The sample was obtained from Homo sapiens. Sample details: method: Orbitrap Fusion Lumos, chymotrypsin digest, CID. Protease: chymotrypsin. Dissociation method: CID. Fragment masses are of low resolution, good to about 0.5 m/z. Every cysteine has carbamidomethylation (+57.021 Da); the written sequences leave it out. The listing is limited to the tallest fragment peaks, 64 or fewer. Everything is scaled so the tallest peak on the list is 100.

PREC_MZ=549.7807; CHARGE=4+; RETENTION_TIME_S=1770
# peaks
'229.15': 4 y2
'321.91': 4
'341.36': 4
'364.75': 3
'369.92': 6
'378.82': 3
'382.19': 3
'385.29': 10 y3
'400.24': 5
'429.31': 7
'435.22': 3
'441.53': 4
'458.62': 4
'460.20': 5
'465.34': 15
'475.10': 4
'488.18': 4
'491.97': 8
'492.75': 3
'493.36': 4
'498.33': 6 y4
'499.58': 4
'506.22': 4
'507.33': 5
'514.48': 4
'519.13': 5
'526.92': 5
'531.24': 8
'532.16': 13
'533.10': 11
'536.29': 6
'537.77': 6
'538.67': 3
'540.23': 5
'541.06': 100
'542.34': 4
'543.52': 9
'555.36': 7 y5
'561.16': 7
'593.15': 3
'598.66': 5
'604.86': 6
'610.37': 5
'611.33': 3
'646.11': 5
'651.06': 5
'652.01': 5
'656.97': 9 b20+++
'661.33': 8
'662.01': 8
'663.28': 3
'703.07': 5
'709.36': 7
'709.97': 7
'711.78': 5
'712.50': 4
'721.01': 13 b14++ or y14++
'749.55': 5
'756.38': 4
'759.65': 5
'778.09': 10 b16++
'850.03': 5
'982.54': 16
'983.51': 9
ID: GAERGDAVTPKQDDGGSGLRPL, probability 0.99
Monoisotopic mass: 2195.0931 Da | Precursor mass error: +0.3 ppm | Matched intensity: 12% | Backbone bonds with an ion: 5 of 21 | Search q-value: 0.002 | Taxon: Homo sapiens | Measured neutral mass: 2195.094 Da